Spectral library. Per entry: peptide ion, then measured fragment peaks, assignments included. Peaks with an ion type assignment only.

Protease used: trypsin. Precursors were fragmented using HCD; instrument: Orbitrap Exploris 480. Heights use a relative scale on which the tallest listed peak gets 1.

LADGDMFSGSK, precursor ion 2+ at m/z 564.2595
943.388 / 1.00 <y9>
157.135 / 0.67 <a2>
1014.426 / 0.59 <y10>
185.130 / 0.39 <b2>
828.362 / 0.36 <y8>
378.201 / 0.22 <y4>
656.311 / 0.19 <y6>
525.268 / 0.18 <y5>
129.103 / 0.17 <y1-H2O>
291.168 / 0.11 <y3>
771.344 / 0.08 <y7>
147.114 / 0.08 <y1>
996.419 / 0.08 <y10-H2O>
925.378 / 0.06 <y9-H2O>
120.082 / 0.06 <imm(F)>
300.157 / 0.05 <b3>
288.086 / 0.05 <DGD internal>
244.095 / 0.04 <ADG internal>
234.146 / 0.03 <y2>
130.087 / 0.03 <y1-NH3>
187.073 / 0.03 <AD internal>
Certainty: 99%

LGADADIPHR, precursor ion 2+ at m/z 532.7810
409.233 / 1.00 <y3>
951.470 / 0.73 <y9>
522.318 / 0.60 <y4>
171.114 / 0.51 <b2>
823.412 / 0.51 <y7>
708.382 / 0.43 <y6>
637.346 / 0.42 <y5>
175.120 / 0.32 <y1>
894.448 / 0.25 <y8>
543.246 / 0.16 <b6>
357.178 / 0.14 <b4>
242.152 / 0.12 <b3>
244.096 / 0.11 <GAD internal>
476.238 / 0.10 <y9^2+>
392.208 / 0.10 <y3-NH3>
373.138 / 0.09 <ADAD internal>
143.119 / 0.09 <a2>
300.157 / 0.09 <ADI internal>
428.217 / 0.08 <b5>
302.102 / 0.07 <DAD internal>
315.133 / 0.07 <GADA internal>
Certainty: 99%

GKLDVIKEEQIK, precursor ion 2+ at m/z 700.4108
129.102 / 1.00 <y1-H2O>
1101.617 / 0.69 <y9>
887.521 / 0.69 <y7>
186.124 / 0.63 <b2>
607.853 / 0.63 <y10^2+>
774.435 / 0.60 <y6>
513.304 / 0.41 <b5>
147.113 / 0.40 <y1>
414.237 / 0.36 <b4>
986.590 / 0.36 <y8>
1214.703 / 0.31 <y10>
626.388 / 0.30 <b6>
646.340 / 0.30 <y5>
691.910 / 0.25 <parent-H2O^2+ 13C>
299.208 / 0.25 <b3>
281.197 / 0.24 <b3-H2O>
495.290 / 0.23 <b5-H2O>
1140.633 / 0.21 <b10>
628.327 / 0.20 <y5-H2O>
517.296 / 0.19 <y4>
169.097 / 0.19 <b2-NH3>
260.198 / 0.17 <y2>
691.407 / 0.16 <parent-H2O^2+>
Certainty: 99%